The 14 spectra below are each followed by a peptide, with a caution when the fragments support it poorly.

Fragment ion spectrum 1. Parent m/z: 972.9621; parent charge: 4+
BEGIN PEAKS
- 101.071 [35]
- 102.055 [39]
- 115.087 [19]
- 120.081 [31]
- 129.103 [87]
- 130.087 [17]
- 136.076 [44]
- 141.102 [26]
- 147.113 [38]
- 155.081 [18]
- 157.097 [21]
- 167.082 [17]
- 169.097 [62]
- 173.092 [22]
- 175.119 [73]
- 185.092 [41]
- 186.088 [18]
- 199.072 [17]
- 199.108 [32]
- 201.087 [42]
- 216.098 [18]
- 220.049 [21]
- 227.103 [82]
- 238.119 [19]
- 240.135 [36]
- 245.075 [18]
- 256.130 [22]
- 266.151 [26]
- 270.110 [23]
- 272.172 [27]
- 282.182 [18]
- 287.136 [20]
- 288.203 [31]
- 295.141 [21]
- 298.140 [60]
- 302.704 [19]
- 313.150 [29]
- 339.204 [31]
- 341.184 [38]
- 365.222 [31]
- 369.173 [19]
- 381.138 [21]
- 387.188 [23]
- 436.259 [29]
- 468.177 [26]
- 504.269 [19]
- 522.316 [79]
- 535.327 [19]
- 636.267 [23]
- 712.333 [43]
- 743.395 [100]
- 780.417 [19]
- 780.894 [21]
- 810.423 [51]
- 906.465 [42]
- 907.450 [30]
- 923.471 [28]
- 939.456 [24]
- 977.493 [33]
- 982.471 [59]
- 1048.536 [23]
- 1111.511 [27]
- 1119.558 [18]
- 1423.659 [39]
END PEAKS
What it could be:
* AEPPAVAVS[Phospho]VPSEVRDSLQQADESPEAAAYPAAVEEK picked at isotope +1 (45%)
* AEPPAVAVSVPSEVRDSLQQADES[Phospho]PEAAAYPAAVEEK picked at isotope +1 (25%)
* AEPPAVAVSVPS[Phospho]EVRDSLQQADESPEAAAYPAAVEEK picked at isotope +1 (10%)
* AEPPAVAVSVPSEVRDS[Phospho]LQQADESPEAAAYPAAVEEK picked at isotope +1 (10%)
These differ only in where the modification sits.
From protein: AMP-activated protein kinase glycogen-binding domain-containing protein (NCU03870, V5IM39) | Location: 614-650
Explained peaks, taking the likeliest candidate:
101.071	imm Q
102.055	imm E
129.103	y1-H2O
130.087	y1-NH3
136.076	imm Y
147.113	y1
173.092	a2
201.087	b2
240.135	PAA internal
266.151	PPA internal
298.140	b3
339.204	PAVA internal
365.222	PPAV internal
387.188	y3-H2O
436.259	PPAVA internal
504.269	y4
535.327	PPAVAV internal
743.395	y7
906.465	y8
977.493	y9
1048.536	y10
1119.558	y11

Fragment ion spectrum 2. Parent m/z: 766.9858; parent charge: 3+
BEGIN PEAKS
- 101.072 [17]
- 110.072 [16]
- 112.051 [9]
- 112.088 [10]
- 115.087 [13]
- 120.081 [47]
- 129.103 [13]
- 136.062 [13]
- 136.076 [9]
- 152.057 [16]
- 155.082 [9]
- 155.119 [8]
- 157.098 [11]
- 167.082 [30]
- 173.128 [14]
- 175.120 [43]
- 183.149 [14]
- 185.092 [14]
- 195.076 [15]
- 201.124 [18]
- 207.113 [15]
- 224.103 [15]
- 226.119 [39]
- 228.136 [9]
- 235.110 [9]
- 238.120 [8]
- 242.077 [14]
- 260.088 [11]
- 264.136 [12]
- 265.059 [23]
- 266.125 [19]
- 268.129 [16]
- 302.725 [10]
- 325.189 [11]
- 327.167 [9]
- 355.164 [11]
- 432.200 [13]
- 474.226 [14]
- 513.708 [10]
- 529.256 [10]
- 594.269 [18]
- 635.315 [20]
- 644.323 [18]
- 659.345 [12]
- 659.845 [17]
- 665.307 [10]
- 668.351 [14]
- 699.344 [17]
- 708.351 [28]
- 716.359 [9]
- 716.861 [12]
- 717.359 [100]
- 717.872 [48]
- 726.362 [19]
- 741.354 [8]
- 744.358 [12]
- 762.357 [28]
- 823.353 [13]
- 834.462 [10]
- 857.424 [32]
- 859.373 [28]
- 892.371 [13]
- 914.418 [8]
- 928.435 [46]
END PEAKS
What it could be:
* HQPS[Phospho]PPVSFSQPS[Phospho]PAGSMGSR picked at isotope +1 (75%)
Explained peaks:
101.072	imm Q
110.072	imm H
112.088	imm R-NH3
120.081	imm F
175.120	y1
226.119	PAG internal
266.125	b2
432.200	b4-H3PO4
513.708	y10 2+
529.256	b5-H3PO4
594.269	y6
665.307	y7
744.358	y8-H2O
762.357	y8
823.353	b7
892.371	b8-H2O
928.435	y10-H3PO4

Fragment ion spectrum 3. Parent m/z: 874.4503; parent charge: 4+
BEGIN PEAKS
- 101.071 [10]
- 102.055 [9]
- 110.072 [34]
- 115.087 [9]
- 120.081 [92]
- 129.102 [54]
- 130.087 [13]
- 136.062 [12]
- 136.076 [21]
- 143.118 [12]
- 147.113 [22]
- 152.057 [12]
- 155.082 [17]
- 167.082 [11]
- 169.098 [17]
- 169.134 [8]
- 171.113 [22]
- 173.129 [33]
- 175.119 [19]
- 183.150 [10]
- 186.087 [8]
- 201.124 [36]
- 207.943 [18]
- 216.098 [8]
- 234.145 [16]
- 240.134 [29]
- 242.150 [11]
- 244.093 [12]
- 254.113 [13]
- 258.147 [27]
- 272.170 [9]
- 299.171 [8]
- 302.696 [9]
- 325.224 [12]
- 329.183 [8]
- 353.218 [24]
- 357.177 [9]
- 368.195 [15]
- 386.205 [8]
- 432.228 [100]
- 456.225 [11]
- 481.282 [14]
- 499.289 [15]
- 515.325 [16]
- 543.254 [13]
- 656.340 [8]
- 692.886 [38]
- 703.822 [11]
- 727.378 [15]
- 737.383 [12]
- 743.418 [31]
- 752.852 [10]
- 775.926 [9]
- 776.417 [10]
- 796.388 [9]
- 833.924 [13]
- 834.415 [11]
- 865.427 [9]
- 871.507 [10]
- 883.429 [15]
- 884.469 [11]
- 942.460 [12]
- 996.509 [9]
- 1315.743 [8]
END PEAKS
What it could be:
* GLSIQPPFNSLASSLVSEPSS[Phospho]PSFIKPTIPGMK picked at isotope +1 (80%)
Explained peaks:
101.071	imm Q
102.055	imm E
120.081	imm F
129.102	y1-H2O
130.087	y1-NH3
143.118	a2
147.113	y1
155.082	PG internal
171.113	b2
173.129	LS-CO internal
201.124	LS internal
240.134	b3-H2O
242.150	IQ internal
258.147	b3
329.183	SIQ internal
353.218	b4-H2O
386.205	NSLA internal
432.228	y4
456.225	PPFN internal
481.282	b5-H2O
499.289	b5
543.254	PPFNS internal
656.340	PPFNSL internal
692.886	y13-H3PO4 2+
743.418	y7
833.924	y15 2+
871.507	y8
1315.743	y12

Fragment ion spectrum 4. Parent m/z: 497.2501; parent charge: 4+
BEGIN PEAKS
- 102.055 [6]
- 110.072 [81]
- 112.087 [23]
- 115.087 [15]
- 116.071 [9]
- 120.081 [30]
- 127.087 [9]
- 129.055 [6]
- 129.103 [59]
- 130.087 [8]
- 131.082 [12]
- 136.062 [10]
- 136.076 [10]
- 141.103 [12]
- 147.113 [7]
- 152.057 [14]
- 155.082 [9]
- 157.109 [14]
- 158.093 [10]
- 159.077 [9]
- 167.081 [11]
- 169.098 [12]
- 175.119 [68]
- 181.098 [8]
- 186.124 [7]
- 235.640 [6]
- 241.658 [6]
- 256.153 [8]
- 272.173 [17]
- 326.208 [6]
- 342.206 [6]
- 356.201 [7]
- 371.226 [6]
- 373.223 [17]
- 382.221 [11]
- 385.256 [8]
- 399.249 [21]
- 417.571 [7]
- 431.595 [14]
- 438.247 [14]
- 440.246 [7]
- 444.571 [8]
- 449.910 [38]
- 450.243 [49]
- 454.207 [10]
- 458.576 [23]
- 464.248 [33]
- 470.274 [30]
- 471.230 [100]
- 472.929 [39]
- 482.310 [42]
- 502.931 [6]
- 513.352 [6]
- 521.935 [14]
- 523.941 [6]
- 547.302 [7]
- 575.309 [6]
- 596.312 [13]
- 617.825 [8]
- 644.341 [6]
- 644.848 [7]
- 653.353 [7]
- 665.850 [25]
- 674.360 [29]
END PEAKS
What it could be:
* RAAGDPS[Phospho]PERTERPPLR picked at isotope +1 (70%)
* RAAGDPSPERT[Phospho]ERPPLR picked at isotope +1 (10%)
These differ only in where the modification sits.
From protein: Transport protein USO1 (NCU03578, Q1K4S8) | Location: 93-109
Explained peaks, taking the likeliest candidate:
102.055	imm E
112.087	imm R-NH3
157.109	y1-H2O
158.093	y1-NH3
175.119	y1
241.658	y4 2+
342.206	y8 3+
356.201	b4
385.256	y3
417.571	y10 3+
454.207	b5-NH3
471.230	b5
482.310	y4

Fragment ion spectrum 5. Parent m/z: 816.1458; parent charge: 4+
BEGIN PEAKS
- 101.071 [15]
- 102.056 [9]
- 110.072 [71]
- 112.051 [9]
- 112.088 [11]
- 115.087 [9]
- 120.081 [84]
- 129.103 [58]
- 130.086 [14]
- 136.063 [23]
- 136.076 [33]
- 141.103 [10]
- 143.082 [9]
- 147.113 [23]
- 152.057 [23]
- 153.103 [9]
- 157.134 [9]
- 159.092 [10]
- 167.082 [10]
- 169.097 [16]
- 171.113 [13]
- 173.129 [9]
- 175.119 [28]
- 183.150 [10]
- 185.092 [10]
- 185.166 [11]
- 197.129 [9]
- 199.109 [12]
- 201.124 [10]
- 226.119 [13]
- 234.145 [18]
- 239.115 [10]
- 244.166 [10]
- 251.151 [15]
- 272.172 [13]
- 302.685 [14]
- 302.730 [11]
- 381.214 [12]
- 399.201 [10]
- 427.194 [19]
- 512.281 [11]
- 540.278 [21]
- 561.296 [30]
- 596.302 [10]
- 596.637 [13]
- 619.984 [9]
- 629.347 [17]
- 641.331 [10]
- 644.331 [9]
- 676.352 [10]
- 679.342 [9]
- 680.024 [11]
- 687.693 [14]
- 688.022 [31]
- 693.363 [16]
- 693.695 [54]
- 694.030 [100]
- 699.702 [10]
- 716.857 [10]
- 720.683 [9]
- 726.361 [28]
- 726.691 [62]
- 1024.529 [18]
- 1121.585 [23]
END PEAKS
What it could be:
* STTHLTPT[Phospho]PSRPSTQHGATTPPTGSSTLFSK picked at isotope +1 (45%)
* STTHLTPTPSRPSTQHGATT[Phospho]PPTGSSTLFSK picked at isotope +1 (15%)
* STTHLTPTPS[Phospho]RPSTQHGATTPPTGSSTLFSK picked at isotope +1 (5%)
* STTHLTPTPSRPS[Phospho]TQHGATTPPTGSSTLFSK picked at isotope +1 (5%)
These differ only in where the modification sits.
Explained peaks, taking the likeliest candidate:
101.071	imm Q
110.072	imm H
112.088	imm R-NH3
120.081	imm F
129.103	y1-H2O
130.086	y1-NH3
147.113	y1
234.145	y2
381.214	y3
399.201	a4
427.194	b4
512.281	a5
540.278	b5
561.296	y11 2+
641.331	b6
1024.529	y10
1121.585	y11

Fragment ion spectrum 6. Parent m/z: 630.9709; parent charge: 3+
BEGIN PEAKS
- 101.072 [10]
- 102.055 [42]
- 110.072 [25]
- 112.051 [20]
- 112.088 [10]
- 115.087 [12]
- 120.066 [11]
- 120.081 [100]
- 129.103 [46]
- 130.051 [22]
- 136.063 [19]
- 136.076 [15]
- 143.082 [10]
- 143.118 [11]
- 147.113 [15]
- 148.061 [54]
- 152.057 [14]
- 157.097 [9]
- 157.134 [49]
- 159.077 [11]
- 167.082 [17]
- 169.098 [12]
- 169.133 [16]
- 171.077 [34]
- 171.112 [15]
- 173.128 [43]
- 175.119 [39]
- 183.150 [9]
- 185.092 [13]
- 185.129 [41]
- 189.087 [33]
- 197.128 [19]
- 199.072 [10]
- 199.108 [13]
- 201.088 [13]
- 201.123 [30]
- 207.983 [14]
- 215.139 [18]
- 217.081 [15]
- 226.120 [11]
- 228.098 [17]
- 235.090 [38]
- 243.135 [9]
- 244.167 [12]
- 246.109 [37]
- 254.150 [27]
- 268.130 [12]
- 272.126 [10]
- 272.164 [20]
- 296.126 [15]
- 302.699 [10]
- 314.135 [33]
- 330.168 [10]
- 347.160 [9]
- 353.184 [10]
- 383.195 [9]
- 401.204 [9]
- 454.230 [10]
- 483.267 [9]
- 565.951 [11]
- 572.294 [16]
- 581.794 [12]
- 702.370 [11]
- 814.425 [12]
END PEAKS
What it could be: unassigned

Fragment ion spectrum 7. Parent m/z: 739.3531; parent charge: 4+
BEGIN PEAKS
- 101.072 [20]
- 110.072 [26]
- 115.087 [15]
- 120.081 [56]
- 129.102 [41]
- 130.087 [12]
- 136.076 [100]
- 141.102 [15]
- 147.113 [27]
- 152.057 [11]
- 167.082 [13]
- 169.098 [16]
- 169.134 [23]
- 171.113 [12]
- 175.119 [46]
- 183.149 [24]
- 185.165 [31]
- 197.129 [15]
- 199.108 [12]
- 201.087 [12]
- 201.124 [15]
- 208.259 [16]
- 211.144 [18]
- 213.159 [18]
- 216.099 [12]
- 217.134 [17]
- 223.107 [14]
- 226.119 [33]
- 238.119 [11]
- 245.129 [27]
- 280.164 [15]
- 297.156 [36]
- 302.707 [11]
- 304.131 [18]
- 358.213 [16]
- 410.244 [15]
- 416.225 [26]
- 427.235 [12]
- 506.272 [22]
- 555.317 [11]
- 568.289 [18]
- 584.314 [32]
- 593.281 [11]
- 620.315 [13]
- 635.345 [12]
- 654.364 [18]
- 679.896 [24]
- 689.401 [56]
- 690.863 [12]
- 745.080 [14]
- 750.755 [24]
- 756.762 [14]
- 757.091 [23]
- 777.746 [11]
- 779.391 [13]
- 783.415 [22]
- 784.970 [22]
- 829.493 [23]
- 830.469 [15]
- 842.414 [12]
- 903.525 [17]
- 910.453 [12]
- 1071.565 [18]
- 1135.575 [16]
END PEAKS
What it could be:
* APS[Phospho]PAPGEGTGTPVPPPFVFGAGGGSPAPSGR picked at isotope +1 (35%)
* APSPAPGEGTGT[Phospho]PVPPPFVFGAGGGSPAPSGR picked at isotope +1 (10%)
These differ only in where the modification sits.
Explained peaks, taking the likeliest candidate:
120.081	imm F
141.102	a2
169.098	b2
175.119	y1
238.119	b3-H3PO4
416.225	y4
584.314	y6
779.391	y17 2+
842.414	y10

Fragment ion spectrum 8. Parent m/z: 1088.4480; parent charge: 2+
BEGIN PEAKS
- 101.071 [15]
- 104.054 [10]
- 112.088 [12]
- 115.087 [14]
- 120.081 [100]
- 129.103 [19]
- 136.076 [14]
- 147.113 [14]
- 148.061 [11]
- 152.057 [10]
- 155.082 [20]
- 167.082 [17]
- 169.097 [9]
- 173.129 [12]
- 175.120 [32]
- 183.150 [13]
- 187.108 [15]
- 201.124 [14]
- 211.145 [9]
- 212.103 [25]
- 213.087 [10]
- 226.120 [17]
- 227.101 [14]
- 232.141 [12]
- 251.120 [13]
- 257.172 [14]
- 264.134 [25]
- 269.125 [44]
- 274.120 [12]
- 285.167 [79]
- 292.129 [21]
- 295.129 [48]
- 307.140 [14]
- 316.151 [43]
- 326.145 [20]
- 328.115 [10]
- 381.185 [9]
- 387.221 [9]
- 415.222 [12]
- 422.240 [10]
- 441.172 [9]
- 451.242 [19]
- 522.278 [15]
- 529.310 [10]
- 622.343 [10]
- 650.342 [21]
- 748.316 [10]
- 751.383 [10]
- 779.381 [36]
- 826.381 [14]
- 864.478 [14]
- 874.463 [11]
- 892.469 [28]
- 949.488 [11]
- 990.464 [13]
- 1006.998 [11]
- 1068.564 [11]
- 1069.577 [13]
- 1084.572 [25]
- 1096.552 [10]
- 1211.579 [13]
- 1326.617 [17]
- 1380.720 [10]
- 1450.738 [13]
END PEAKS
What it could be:
* RQPS[Phospho]AQELGFDDGPNGMFE picked at isotope +1 (98%)
Mods: phosphorylation on S4 | Bonds covered: 4 of 18 | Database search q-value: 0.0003 | From protein: Adaptin ear-binding coat-associated protein 2 (NCU04345, Q7RX31) | Location: 256-274
Explained peaks:
101.071	imm Q
104.054	imm M
112.088	imm R-NH3
120.081	imm F
148.061	y1
257.172	a2
269.125	GPN internal
285.167	b2
295.129	y2
326.145	GPNG internal
451.242	b4-H3PO4
522.278	b5-H3PO4
650.342	b6-H3PO4
748.316	b6
779.381	b7-H3PO4
826.381	b16-H3PO4 2+
892.469	b8-H3PO4
949.488	b9-H3PO4
1096.552	b10-H3PO4
1211.579	b11-H3PO4
1326.617	b12-H3PO4

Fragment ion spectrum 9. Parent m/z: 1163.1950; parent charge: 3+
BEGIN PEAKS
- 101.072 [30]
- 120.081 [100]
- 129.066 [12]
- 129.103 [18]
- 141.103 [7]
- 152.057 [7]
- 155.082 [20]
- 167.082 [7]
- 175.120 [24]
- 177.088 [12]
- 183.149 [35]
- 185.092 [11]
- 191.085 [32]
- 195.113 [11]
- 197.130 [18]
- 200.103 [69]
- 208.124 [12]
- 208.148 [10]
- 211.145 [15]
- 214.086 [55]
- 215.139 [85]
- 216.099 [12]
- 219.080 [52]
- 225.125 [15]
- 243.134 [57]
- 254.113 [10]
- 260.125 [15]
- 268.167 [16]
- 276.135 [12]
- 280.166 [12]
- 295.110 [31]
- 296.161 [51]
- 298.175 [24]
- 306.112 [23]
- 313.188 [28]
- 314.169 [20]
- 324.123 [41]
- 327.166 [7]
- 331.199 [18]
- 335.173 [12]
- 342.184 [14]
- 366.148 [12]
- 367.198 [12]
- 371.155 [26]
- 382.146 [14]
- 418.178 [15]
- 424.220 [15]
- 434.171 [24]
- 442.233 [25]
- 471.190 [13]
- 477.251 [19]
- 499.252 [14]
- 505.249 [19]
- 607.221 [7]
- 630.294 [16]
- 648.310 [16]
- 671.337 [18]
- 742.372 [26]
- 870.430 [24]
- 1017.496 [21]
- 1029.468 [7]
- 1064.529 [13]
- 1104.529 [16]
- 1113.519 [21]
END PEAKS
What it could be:
* EIAQPTGDKTAAQFSVSPSTFQS[Phospho]PISSSSFM[Oxidation]AS (20%)
* EIAQPTGDKTAAQFSVS[Phospho]PSTFQSPISSSSFM[Oxidation]AS (20%)
* EIAQPTGDKTAAQFS[Phospho]VSPSTFQSPISSSSFM[Oxidation]AS (5%)
These differ only in where the modification sits.
Explained peaks, taking the likeliest candidate:
101.072	imm Q
120.081	imm F
177.088	y2
215.139	a2
225.125	b2-H2O
243.134	b2
260.125	y3-CH4SO
280.166	PIS-H2O internal
296.161	b3-H2O
298.175	PIS internal
306.112	y3-H2O
313.188	IAQ internal
314.169	b3
324.123	y3
327.166	QPT internal
366.148	FM[Oxidation]A internal
371.155	PTGD internal
382.146	SFM[Oxidation] internal
424.220	b4-H2O
442.233	b4
471.190	y4
499.252	PTGDK internal
1029.468	y10

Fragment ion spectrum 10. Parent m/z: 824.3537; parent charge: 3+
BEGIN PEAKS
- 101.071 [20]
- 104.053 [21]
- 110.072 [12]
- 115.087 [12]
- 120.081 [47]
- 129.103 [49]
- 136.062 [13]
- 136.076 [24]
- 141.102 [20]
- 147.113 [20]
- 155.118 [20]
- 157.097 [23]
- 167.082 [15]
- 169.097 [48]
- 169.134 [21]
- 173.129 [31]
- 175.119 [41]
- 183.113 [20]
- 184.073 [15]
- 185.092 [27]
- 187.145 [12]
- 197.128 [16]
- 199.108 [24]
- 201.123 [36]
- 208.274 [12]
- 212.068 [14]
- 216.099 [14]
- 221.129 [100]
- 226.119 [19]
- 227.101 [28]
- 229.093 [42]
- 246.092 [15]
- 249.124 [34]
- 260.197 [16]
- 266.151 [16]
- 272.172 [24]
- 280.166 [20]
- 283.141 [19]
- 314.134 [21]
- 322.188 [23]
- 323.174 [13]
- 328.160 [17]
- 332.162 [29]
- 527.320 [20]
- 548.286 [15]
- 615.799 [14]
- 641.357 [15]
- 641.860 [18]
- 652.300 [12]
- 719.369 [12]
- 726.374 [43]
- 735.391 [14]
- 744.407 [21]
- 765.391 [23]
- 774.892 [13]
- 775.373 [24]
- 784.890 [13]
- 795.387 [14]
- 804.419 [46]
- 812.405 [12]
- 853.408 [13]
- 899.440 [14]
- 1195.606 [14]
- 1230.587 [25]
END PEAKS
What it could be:
* SLPESPSDPYS[Phospho]PSFSNSEHGLR picked at isotope +1 (30%)
* SLPES[Phospho]PSDPYSPSFSNSEHGLR picked at isotope +1 (15%)
* SLPESPS[Phospho]DPYSPSFSNSEHGLR picked at isotope +1 (10%)
These differ only in where the modification sits.
Explained peaks, taking the likeliest candidate:
110.072	imm H
120.081	imm F
136.076	imm Y
173.129	a2
175.119	y1
183.113	b2-H2O
201.123	b2
280.166	b3-H2O
314.134	PES internal
332.162	PSF internal
615.799	y11 2+
795.387	y7-NH3
812.405	y7
899.440	y8
1230.587	y11

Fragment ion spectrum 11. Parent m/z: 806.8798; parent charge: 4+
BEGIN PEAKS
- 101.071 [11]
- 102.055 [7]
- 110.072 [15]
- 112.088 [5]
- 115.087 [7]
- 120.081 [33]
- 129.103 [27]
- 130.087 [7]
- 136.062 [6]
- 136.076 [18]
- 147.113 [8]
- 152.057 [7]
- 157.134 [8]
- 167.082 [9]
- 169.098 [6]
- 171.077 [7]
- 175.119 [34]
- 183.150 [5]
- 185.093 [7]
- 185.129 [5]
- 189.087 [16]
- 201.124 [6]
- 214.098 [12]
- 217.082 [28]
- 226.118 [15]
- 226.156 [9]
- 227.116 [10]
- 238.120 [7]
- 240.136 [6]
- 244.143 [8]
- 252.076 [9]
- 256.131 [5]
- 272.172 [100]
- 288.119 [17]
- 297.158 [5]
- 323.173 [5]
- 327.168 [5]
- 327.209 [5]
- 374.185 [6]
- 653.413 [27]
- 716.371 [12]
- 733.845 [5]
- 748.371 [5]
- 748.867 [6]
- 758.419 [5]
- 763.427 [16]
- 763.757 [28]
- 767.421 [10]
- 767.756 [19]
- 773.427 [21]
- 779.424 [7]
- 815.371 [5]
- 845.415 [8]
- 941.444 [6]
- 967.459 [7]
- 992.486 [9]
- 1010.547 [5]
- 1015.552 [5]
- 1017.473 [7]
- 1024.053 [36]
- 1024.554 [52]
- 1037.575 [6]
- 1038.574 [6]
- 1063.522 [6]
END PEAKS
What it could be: unassigned

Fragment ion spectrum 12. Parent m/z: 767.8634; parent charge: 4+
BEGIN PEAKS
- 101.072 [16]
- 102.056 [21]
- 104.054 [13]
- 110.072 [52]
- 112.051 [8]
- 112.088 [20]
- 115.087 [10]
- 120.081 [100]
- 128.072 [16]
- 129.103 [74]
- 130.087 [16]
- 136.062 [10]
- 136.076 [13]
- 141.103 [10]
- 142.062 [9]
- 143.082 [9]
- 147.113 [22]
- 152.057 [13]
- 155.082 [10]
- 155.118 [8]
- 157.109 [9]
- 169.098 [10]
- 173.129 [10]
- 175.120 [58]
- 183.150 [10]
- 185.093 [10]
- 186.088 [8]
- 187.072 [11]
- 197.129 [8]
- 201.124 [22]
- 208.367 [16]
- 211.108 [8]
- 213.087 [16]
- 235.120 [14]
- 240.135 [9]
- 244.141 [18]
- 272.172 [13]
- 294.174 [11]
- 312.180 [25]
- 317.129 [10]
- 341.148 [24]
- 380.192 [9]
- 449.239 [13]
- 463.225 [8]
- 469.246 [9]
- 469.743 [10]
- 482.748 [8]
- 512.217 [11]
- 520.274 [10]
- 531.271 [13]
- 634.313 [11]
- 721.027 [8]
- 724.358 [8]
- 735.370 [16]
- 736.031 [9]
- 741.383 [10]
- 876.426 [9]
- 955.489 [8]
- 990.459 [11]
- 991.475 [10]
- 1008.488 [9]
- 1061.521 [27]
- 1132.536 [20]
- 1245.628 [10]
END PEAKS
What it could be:
* RSSKIADNT[Phospho]PDQLNAMIAANNQNAHHR picked at isotope +1 (45%)
* RSS[Phospho]KIADNTPDQLNAMIAANNQNAHHR picked at isotope +1 (30%)
* RS[Phospho]SKIADNTPDQLNAMIAANNQNAHHR picked at isotope +1 (5%)
These differ only in where the modification sits.
From protein: Morphogenesis protein (NCU07481, Q7SG59) | Location: 809-835
Explained peaks, taking the likeliest candidate:
101.072	imm Q
104.054	imm M
110.072	imm H
112.088	imm R-NH3
157.109	y1-H2O
175.120	y1
244.141	b2
312.180	y2
317.129	NAM internal
341.148	PDQ internal
449.239	y3
520.274	y4
634.313	y5
724.358	y13 2+
741.383	b7-NH3
876.426	y7
955.489	b9-H3PO4
990.459	y8
1132.536	y10
1245.628	y11

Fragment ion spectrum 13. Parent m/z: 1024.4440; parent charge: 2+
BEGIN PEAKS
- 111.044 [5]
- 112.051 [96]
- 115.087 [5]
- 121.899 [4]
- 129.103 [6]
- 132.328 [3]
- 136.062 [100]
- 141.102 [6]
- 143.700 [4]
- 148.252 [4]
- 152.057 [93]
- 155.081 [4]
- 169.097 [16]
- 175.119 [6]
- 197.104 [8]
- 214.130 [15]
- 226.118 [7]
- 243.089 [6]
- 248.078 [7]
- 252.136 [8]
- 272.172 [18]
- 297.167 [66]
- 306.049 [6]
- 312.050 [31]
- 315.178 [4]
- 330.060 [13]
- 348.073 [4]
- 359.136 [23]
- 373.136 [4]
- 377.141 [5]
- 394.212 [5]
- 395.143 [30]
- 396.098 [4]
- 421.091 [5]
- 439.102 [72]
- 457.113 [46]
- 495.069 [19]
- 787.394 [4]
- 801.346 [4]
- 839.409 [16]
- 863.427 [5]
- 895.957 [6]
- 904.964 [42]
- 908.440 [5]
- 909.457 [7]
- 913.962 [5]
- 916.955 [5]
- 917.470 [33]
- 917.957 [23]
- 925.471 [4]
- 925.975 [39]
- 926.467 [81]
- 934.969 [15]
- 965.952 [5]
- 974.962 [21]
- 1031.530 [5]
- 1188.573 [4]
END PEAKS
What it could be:
* GRTPPGASDSYVPS[Phospho]RS[Phospho]PR picked at isotope +1 (55%)
* GRT[Phospho]PPGASDSYVPSRS[Phospho]PR picked at isotope +1 (10%)
* GRTPPGASDS[Phospho]YVPSRS[Phospho]PR picked at isotope +1 (10%)
These differ only in where the modification sits.
Explained peaks, taking the likeliest candidate:
175.119	y1
197.104	b2-NH3
214.130	b2
272.172	y2
297.167	b3-H2O
315.178	b3
839.409	b9
974.962	precursor-H3PO4 2+
1188.573	b12

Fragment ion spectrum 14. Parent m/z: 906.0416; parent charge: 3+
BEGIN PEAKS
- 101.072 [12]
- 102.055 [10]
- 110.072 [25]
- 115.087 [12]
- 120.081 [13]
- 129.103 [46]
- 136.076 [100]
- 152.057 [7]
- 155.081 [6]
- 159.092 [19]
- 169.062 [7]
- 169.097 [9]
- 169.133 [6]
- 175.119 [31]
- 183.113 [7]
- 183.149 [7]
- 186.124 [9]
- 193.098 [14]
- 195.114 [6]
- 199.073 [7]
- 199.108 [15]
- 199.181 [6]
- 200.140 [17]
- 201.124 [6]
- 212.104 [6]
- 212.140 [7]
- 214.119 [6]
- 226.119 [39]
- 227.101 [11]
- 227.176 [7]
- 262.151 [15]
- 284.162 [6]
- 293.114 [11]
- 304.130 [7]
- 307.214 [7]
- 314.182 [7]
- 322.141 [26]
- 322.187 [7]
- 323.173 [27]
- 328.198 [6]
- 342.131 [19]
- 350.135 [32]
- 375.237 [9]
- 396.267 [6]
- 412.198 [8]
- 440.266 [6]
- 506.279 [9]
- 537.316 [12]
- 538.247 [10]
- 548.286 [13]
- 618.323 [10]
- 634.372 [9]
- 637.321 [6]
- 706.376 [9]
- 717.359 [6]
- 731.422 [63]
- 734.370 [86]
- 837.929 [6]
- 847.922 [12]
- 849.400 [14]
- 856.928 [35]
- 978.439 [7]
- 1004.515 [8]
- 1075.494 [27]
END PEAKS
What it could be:
* AKNVEEDNESDLS[Phospho]EPEDPMMLSR picked at isotope +1 (60%)
* AKNVEEDNES[Phospho]DLSEPEDPMMLSR picked at isotope +1 (30%)
* AKNVEEDN[Deamidated]ES[Phospho]DLSEPEDPMMLSR (5%)
From protein: Zuotin (NCU03009, Q1K934) | Location: 70-92
Explained peaks, taking the likeliest candidate:
102.055	imm E
175.119	y1
183.113	b2-NH3
200.140	b2
262.151	y2
314.182	b3
342.131	PED internal
375.237	y3
506.279	y4
538.247	y9 2+
637.321	y5
734.370	y6
849.400	y7
978.439	y8
1075.494	y9

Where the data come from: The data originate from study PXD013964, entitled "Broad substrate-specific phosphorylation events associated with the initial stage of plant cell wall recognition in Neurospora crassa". Taxon: Neurospora crassa. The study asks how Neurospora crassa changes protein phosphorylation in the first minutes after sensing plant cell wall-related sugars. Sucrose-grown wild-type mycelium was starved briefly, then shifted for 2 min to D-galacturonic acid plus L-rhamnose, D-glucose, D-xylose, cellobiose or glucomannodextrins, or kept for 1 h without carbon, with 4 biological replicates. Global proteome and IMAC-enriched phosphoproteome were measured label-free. Proteolysis: trypsin. Data acquired on Q Exactive.